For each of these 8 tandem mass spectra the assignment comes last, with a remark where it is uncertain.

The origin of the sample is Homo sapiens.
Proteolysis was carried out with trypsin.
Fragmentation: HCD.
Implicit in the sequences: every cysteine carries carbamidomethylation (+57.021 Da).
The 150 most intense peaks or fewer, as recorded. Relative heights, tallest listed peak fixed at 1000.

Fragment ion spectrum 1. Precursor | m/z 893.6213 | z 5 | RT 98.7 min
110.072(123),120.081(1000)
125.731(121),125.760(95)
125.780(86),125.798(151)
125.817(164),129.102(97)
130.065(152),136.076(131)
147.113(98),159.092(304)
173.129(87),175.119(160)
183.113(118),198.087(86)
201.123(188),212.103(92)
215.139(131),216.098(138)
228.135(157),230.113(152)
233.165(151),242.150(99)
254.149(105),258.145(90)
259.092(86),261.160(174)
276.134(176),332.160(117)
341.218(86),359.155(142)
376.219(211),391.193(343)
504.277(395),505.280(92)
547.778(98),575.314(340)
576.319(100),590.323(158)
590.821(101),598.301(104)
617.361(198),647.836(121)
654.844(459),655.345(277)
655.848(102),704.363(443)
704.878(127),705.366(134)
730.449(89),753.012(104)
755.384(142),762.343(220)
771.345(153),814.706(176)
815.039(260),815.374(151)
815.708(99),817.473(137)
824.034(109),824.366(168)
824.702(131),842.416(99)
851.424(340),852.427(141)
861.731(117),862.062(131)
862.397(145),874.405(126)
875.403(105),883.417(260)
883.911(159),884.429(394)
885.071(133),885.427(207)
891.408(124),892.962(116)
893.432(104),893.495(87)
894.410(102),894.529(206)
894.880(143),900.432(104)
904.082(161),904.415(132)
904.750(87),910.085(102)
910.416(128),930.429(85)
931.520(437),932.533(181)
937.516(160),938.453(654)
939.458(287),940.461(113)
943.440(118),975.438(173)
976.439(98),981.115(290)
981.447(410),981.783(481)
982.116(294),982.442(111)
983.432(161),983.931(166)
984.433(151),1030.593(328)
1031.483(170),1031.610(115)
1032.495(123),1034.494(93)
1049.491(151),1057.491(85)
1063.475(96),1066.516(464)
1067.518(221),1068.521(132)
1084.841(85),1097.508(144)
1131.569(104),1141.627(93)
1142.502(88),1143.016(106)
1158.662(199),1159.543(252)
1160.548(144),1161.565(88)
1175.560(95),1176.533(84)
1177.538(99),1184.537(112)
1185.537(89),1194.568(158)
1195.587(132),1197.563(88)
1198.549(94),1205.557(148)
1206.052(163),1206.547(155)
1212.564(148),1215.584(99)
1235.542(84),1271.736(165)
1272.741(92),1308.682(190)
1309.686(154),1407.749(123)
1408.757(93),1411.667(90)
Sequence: QTGRPEMVVGWYHSHPGFGCWLSGVDINTQQSFEALSER with an M+1 precursor - 0.90
Peaks accounted for: 175.119 y_1, 391.193 y_3, 504.277 y_4, 575.314 y_5, 704.363 y_6, 851.424 y_7, 938.453 y_8, 1066.516 y_9, 1194.568 y_10, 230.113 b_2, 883.417 b_15 2+, 1142.502 b_20 2+, 1235.542 b_21 2+, 824.034 b_21 3+, 861.731 b_22 3+, 981.115 b_26 3+, 1049.491 y_9-NH3, 1177.538 y_10-NH3, 212.103 b_2-H2O, 874.405 b_15-H2O 2+, 258.145 LSG internal, 359.155 SGVD internal, 110.072 imm H, 120.081 imm F, 136.076 imm Y, 159.092 imm W, 505.280 y_4 isotope, 576.319 y_5 isotope, 705.366 y_6 isotope, 824.366 b_21 3+ isotope, 824.702 b_21 3+ 2nd isotope, 852.427 y_7 isotope, 862.062 b_22 3+ isotope, 862.397 b_22 3+ 2nd isotope, 939.458 y_8 isotope, 940.461 y_8 2nd isotope, 981.447 b_26 3+ isotope, 981.783 b_26 3+ 2nd isotope, 982.116 b_26 3+ 3rd isotope, 1067.518 y_9 isotope, 1068.521 y_9 2nd isotope

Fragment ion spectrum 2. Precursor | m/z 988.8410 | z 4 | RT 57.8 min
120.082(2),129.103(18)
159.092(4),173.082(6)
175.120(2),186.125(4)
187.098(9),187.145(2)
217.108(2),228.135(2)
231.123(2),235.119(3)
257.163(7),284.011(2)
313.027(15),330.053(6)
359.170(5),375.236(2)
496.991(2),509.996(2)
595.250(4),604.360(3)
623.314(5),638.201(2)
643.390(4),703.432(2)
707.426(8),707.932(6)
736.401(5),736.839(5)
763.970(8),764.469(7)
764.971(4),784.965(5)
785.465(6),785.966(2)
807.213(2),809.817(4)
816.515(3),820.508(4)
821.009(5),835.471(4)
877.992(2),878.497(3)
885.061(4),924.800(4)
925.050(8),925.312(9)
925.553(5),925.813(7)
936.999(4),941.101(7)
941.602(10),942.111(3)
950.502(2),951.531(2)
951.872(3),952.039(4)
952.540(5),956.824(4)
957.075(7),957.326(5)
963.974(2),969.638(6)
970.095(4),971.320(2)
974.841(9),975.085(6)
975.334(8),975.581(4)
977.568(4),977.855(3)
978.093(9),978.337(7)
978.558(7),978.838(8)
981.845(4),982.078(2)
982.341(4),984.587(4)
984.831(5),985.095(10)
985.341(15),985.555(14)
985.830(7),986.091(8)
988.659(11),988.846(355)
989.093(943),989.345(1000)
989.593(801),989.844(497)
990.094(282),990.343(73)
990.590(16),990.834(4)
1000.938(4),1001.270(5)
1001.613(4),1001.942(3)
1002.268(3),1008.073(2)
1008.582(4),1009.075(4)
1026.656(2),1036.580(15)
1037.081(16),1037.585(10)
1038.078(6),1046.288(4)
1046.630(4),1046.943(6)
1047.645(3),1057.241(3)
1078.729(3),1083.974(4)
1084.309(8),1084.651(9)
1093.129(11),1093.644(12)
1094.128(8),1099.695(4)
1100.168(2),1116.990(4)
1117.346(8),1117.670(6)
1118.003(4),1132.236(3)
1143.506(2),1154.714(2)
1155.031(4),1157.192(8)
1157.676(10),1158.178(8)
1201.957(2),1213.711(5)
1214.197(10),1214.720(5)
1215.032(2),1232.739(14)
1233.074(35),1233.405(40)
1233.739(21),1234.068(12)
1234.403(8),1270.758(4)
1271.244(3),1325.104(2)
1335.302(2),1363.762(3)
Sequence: AGKPHLVLGLLWQIIKIGLFADIELSRNEALAALLR - 0.90
Peaks accounted for: 175.120 y_1, 1213.711 y_11, 784.965 y_14 2+, 877.992 y_16 2+, 951.531 y_17 2+, 1008.073 y_18 2+, 1036.580 y_19 2+, 1093.129 y_20 2+, 1046.288 y_28 3+, 1083.974 y_29 3+, 1154.714 y_31 3+, 1232.739 y_33 3+, 924.800 y_33 4+, 956.824 y_34 4+, 257.163 b_3, 604.360 b_6, 703.432 b_7, 816.515 b_8, 1099.695 b_11, 643.390 b_12 2+, 707.426 b_13 2+, 763.970 b_14 2+, 820.508 b_15 2+, 941.101 b_17 2+, 984.587 parent-NH3 4+, 988.846 parent 4+, 120.082 imm F, 159.092 imm W, 707.932 b_13 2+ isotope, 764.469 b_14 2+ isotope, 764.971 b_14 2+ 2nd isotope, 785.465 y_14 2+ isotope, 785.966 y_14 2+ 2nd isotope, 821.009 b_15 2+ isotope, 878.497 y_16 2+ isotope, 925.050 y_33 4+ isotope, 941.602 b_17 2+ isotope, 942.111 b_17 2+ 2nd isotope, 957.075 y_34 4+ isotope, 957.326 y_34 4+ 2nd isotope, 984.831 parent-NH3 4+ isotope, 989.093 parent 4+ isotope, 989.345 parent 4+ 2nd isotope, 989.593 parent 4+ 3rd isotope, 1037.081 y_19 2+ isotope, 1037.585 y_19 2+ 2nd isotope, 1038.078 y_19 2+ 3rd isotope, 1046.630 y_28 3+ isotope, 1084.309 y_29 3+ isotope, 1084.651 y_29 3+ 2nd isotope, 1214.720 y_11 isotope, 1233.074 y_33 3+ isotope, 1233.405 y_33 3+ 2nd isotope, 1233.739 y_33 3+ 3rd isotope

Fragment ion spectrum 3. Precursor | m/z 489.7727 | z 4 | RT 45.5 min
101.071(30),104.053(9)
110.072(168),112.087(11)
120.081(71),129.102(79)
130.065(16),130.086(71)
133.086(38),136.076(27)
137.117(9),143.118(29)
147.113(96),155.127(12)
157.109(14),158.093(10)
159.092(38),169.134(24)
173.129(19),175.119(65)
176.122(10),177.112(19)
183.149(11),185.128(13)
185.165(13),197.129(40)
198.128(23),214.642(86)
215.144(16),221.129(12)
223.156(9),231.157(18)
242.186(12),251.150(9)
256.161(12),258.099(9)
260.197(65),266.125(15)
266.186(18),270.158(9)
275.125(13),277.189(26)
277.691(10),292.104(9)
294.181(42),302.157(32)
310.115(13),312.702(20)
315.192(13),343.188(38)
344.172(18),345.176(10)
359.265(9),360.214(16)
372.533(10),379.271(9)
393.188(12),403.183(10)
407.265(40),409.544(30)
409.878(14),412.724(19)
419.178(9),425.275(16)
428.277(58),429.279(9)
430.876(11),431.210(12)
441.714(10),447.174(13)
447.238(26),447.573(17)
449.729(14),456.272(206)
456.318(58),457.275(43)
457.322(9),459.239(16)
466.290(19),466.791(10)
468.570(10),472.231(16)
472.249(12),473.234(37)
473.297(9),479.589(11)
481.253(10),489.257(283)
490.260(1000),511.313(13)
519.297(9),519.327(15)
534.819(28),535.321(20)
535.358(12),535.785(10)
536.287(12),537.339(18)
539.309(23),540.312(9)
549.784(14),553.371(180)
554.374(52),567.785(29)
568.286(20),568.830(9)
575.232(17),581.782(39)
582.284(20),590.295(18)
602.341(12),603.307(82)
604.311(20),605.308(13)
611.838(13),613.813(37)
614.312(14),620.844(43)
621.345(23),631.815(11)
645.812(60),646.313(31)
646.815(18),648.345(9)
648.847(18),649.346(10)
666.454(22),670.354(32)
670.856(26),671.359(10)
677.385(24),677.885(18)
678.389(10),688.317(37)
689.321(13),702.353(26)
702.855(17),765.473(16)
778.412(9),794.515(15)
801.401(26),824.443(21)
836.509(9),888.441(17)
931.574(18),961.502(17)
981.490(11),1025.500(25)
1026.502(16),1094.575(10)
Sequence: RWIM[+15.9949]IGDHHQLPPVIK - 0.99
Peaks accounted for: 147.113 y_1, 260.197 y_2, 359.265 y_3, 456.318 y_4, 553.371 y_5, 277.189 y_5 2+, 666.454 y_6, 794.515 y_7, 931.574 y_8, 466.290 y_8 2+, 534.819 y_9 2+, 620.844 y_11 2+, 677.385 y_12 2+, 343.188 b_2, 456.272 b_3, 603.307 b_4, 302.157 b_4 2+, 888.441 b_7, 1025.500 b_8, 581.782 b_9 2+, 645.812 b_10 2+, 430.876 b_10 3+, 702.353 b_11 2+, 468.570 b_11 3+, 129.102 y_1-H2O, 130.086 y_1-NH3, 242.186 y_2-H2O, 611.838 y_11-H2O 2+, 539.309 b_4-CH4SO, 824.443 b_7-CH4SO, 961.502 b_8-CH4SO, 315.192 a_2, 428.277 a_3, 169.134 PV-CO internal, 197.129 PV internal, 266.125 HQ internal, 275.125 HH internal, 294.181 PPV internal, 310.115 GDH internal, 403.183 HHQ internal, 407.265 LPPV internal, 447.174 GDHH internal, 101.071 imm Q, 104.053 imm M, 110.072 imm H, 112.087 imm R-NH3, 159.092 imm W, 277.691 y_5 2+ isotope, 429.279 a_3 isotope, 431.210 b_10 3+ isotope, 457.275 b_3 isotope, 457.322 y_4 isotope, 466.791 y_8 2+ isotope, 535.321 y_9 2+ isotope, 540.312 b_4-CH4SO isotope, 554.374 y_5 isotope, 582.284 b_9 2+ isotope, 604.311 b_4 isotope, 621.345 y_11 2+ isotope, 646.313 b_10 2+ isotope, 646.815 b_10 2+ 2nd isotope, 677.885 y_12 2+ isotope, 678.389 y_12 2+ 2nd isotope, 702.855 b_11 2+ isotope, 1026.502 b_8 isotope

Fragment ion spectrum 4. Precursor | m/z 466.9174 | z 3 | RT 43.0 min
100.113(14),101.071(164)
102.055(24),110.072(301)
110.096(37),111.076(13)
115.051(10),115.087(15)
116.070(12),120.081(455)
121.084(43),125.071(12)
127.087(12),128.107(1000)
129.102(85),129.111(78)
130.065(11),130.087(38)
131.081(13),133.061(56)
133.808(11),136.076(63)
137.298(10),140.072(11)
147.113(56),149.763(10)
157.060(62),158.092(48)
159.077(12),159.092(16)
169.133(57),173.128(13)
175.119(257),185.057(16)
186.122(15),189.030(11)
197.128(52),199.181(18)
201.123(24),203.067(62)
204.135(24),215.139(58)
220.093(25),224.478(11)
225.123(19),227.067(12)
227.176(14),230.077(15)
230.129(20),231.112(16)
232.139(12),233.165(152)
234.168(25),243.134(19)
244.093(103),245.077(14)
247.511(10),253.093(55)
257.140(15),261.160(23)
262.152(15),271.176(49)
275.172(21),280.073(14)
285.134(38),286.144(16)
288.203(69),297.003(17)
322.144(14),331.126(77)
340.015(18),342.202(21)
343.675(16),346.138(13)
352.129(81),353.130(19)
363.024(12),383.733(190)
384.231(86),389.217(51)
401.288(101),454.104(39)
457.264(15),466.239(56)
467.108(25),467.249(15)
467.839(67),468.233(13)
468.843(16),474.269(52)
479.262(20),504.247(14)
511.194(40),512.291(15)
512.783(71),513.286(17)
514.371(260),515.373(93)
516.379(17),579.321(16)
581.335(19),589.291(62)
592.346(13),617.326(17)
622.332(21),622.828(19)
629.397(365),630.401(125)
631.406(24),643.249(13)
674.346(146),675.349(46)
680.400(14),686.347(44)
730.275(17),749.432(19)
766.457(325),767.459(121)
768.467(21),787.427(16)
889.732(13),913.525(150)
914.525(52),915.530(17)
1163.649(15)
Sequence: [+42.0106]-LSDQFHDILIR - 0.99
Peaks accounted for: 175.119 y_1, 288.203 y_2, 401.288 y_3, 514.371 y_4, 629.397 y_5, 766.457 y_6, 383.733 y_6 2+, 913.525 y_7, 457.264 y_7 2+, 243.134 b_2, 158.092 y_1-NH3, 271.176 y_2-NH3, 749.432 y_6-NH3, 512.291 y_8-H2O 2+, 512.783 y_8-NH3 2+, 225.123 b_2-H2O, 128.107 a_1, 215.139 a_2, 185.057 SD-H2O internal, 199.181 IL-CO internal, 203.067 SD internal, 227.176 IL internal, 244.093 DQ internal, 253.093 HD internal, 257.140 FH-CO internal, 285.134 FH internal, 331.126 SDQ internal, 342.202 DIL internal, 479.262 HDIL internal, 101.071 imm Q, 110.072 imm H, 120.081 imm F, 111.076 imm H isotope, 121.084 imm F isotope, 129.111 a_1 isotope, 384.231 y_6 2+ isotope, 513.286 y_8-NH3 2+ isotope, 515.373 y_4 isotope, 516.379 y_4 2nd isotope, 630.401 y_5 isotope, 631.406 y_5 2nd isotope, 767.459 y_6 isotope, 768.467 y_6 2nd isotope, 914.525 y_7 isotope, 915.530 y_7 2nd isotope

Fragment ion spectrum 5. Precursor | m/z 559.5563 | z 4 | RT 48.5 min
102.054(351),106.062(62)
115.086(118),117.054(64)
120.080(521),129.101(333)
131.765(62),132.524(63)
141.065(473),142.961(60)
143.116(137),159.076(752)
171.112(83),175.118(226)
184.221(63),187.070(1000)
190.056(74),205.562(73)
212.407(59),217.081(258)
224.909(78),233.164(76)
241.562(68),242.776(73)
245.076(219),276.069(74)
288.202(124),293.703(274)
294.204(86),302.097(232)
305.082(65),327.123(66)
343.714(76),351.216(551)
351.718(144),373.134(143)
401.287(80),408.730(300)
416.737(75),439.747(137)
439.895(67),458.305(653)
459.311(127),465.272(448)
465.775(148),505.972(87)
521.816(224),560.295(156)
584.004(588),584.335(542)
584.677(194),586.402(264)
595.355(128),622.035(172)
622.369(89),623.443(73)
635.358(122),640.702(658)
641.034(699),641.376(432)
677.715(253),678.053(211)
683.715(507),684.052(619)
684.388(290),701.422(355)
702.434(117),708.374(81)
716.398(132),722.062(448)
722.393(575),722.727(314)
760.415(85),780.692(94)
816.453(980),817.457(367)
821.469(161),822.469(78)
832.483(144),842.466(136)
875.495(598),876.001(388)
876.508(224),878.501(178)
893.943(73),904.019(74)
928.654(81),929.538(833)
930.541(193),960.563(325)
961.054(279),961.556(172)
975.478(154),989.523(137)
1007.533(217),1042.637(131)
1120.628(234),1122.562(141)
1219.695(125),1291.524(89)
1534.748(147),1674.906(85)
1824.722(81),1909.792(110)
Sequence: ADEGISFRGLFIIDDKGILR - 0.99
Peaks accounted for: 175.118 y_1, 288.202 y_2, 401.287 y_3, 458.305 y_4, 586.402 y_5, 293.703 y_5 2+, 701.422 y_6, 351.216 y_6 2+, 816.453 y_7, 408.730 y_7 2+, 929.538 y_8, 465.272 y_8 2+, 1042.637 y_9, 521.816 y_9 2+, 595.355 y_10 2+, 505.972 y_13 3+, 875.495 y_15 2+, 584.004 y_15 3+, 960.563 y_17 2+, 640.702 y_17 3+, 683.715 y_18 3+, 722.062 y_19 3+, 187.070 b_2, 373.134 b_4, 159.076 a_2, 143.116 GI-CO internal, 171.112 GI internal, 217.081 DE-CO internal, 245.076 DE internal, 302.097 DEG internal, 102.054 imm E, 120.080 imm F, 294.204 y_5 2+ isotope, 351.718 y_6 2+ isotope, 459.311 y_4 isotope, 465.775 y_8 2+ isotope, 584.335 y_15 3+ isotope, 641.034 y_17 3+ isotope, 684.052 y_18 3+ isotope, 684.388 y_18 3+ 2nd isotope, 722.393 y_19 3+ isotope, 722.727 y_19 3+ 2nd isotope, 817.457 y_7 isotope, 876.001 y_15 2+ isotope, 876.508 y_15 2+ 2nd isotope, 930.541 y_8 isotope

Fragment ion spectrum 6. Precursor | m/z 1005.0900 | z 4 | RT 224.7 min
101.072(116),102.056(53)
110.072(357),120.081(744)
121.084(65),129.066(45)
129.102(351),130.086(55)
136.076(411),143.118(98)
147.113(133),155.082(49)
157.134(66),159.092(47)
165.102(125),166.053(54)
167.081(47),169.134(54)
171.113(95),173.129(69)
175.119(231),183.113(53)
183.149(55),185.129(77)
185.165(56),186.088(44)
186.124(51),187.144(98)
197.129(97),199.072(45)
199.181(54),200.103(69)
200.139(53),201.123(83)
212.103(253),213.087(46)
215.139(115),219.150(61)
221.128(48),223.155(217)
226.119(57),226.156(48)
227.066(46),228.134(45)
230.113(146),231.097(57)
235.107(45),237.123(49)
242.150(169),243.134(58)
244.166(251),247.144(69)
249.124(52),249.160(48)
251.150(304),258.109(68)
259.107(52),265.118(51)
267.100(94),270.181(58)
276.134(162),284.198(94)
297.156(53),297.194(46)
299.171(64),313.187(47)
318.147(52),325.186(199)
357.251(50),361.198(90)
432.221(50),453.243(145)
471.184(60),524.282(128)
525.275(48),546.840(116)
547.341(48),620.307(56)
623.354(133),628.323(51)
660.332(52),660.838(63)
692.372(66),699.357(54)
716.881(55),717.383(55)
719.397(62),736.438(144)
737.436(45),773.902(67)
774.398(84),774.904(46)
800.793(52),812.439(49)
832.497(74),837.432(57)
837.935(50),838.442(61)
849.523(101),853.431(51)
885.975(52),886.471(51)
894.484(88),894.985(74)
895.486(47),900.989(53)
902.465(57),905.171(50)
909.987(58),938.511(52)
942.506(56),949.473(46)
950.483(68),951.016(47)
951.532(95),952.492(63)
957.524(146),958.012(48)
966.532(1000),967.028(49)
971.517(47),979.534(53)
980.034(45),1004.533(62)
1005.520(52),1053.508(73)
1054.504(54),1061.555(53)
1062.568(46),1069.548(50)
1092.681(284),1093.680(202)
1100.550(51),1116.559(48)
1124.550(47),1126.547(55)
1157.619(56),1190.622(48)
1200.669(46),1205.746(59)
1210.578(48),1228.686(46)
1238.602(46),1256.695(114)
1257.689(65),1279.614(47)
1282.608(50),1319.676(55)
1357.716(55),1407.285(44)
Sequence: HLQLAIRNDEELNKLLGKVTIAQGGVLPNIQAVLLPK with an M+1 precursor - 0.75; or HLQLAIRNDEELN[+0.9840]KLLGKVTIAQGGVLPNIQAVLLPK - 0.10; or another sequence or form - 0.15
Peaks accounted for (top candidate): 147.113 y_1, 244.166 y_2, 357.251 y_3, 1092.681 y_10, 546.840 y_10 2+, 1205.746 y_11, 251.150 b_2, 1190.622 b_10, 1319.676 b_11, 660.332 b_11 2+, 716.881 b_12 2+, 773.902 b_13 2+, 894.484 b_15 2+, 951.016 b_16 2+, 979.534 b_17 2+, 129.102 y_1-H2O, 130.086 y_1-NH3, 226.156 y_2-H2O, 361.198 b_3-H2O, 885.975 b_15-NH3 2+, 942.506 b_16-NH3 2+, 223.155 a_2, 270.181 GVL internal, 284.198 LLG internal, 299.171 QAV internal, 313.187 QLA internal, 325.186 LPN internal, 453.243 PNIQ internal, 524.282 PNIQA internal, 623.354 PNIQAV internal, 101.072 imm Q, 102.056 imm E, 110.072 imm H, 547.341 y_10 2+ isotope, 660.838 b_11 2+ isotope, 717.383 b_12 2+ isotope, 774.398 b_13 2+ isotope, 774.904 b_13 2+ 2nd isotope, 886.471 b_15-NH3 2+ isotope, 894.985 b_15 2+ isotope, 895.486 b_15 2+ 2nd isotope, 980.034 b_17 2+ isotope, 1093.680 y_10 isotope

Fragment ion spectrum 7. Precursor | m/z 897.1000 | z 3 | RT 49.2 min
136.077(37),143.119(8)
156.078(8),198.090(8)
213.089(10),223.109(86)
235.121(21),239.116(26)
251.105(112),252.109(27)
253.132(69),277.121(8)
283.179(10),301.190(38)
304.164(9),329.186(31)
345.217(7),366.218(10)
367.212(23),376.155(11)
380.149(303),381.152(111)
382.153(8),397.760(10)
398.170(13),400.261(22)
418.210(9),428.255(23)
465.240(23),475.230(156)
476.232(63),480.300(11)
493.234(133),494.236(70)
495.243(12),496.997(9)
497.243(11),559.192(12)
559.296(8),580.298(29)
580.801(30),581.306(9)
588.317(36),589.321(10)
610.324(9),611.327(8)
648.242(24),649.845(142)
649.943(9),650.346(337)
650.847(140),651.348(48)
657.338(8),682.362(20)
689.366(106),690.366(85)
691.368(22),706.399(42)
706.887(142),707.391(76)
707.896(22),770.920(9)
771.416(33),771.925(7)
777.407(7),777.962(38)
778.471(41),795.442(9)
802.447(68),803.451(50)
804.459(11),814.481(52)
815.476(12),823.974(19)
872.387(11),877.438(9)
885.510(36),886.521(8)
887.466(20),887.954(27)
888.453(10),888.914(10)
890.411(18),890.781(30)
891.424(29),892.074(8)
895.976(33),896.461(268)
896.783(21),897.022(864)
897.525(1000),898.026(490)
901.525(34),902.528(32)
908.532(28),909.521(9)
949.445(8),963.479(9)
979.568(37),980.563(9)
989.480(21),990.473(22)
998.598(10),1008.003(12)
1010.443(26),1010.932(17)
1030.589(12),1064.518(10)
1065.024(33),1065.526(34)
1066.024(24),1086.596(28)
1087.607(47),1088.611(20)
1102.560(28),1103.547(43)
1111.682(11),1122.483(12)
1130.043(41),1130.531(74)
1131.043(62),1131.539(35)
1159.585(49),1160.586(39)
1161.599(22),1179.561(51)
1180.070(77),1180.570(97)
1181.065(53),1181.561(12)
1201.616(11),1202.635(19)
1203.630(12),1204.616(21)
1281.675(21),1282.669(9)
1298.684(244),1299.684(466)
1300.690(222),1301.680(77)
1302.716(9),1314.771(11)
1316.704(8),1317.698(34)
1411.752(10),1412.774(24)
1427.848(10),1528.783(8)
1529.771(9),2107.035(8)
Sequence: [+42.0106]-AAASSSPERSYELPDGQVITIGNER - 0.90
Peaks accounted for: 304.164 y_2, 418.210 y_3, 475.230 y_4, 588.317 y_5, 689.366 y_6, 802.447 y_7, 901.525 y_8, 1086.596 y_10, 1201.616 y_11, 1298.684 y_12, 649.845 y_12 2+, 1411.752 y_13, 706.399 y_13 2+, 770.920 y_14 2+, 1281.675 y_12-NH3, 891.424 parent-NH3 3+, 380.149 SYE internal, 398.170 PDGQ internal, 493.234 SYEL internal, 497.243 PDGQV internal, 610.324 PDGQVI internal, 136.077 imm Y, 381.152 SYE internal isotope, 382.153 SYE internal 2nd isotope, 476.232 y_4 isotope, 494.236 SYEL internal isotope, 495.243 SYEL internal 2nd isotope, 589.321 y_5 isotope, 690.366 y_6 isotope, 691.368 y_6 2nd isotope, 803.451 y_7 isotope, 804.459 y_7 2nd isotope, 902.528 y_8 isotope, 1282.669 y_12-NH3 isotope

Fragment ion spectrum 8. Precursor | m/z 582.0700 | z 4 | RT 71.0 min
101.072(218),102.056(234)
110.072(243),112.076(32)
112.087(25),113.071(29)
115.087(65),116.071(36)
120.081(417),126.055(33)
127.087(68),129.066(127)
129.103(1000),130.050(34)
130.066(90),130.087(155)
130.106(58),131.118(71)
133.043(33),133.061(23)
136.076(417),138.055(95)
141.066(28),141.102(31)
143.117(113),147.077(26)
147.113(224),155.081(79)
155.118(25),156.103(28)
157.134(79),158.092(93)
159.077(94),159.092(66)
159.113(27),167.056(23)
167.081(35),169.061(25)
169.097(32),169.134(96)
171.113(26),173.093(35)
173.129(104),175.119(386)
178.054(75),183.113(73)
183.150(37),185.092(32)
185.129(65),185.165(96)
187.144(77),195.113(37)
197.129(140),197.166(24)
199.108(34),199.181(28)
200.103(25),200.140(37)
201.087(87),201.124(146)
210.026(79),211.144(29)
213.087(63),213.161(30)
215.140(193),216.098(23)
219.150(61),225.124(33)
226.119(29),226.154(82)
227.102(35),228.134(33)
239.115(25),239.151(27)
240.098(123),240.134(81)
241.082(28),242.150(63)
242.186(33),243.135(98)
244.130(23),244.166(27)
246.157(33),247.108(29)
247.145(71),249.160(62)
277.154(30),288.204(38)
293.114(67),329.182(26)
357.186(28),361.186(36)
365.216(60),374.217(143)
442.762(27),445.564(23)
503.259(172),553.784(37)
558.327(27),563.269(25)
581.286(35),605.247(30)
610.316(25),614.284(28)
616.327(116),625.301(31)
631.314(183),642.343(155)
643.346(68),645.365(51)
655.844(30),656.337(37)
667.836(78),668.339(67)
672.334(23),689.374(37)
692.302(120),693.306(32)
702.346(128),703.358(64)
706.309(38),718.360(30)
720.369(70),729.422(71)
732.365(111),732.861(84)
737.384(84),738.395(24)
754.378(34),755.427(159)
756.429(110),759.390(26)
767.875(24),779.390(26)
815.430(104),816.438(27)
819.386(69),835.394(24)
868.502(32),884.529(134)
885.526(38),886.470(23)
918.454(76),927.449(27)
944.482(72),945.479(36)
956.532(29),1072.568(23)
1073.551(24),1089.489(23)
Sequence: LKAEAELLQQQKELAQEQAR with an M+1 precursor - 0.90
Peaks accounted for: 175.119 y_1, 246.157 y_2, 374.217 y_3, 503.259 y_4, 631.314 y_5, 702.346 y_6, 815.430 y_7, 944.482 y_8, 1072.568 y_9, 242.186 b_2, 642.343 b_6, 755.427 b_7, 868.502 b_8, 158.092 y_1-NH3, 357.186 y_3-NH3, 614.284 y_5-NH3, 927.449 y_8-NH3, 655.844 y_11-H2O 2+, 656.337 y_11-NH3 2+, 720.369 y_12-NH3 2+, 101.072 imm Q, 102.056 imm E, 112.087 imm R-NH3, 643.346 b_6 isotope, 756.429 b_7 isotope, 816.438 y_7 isotope, 945.479 y_8 isotope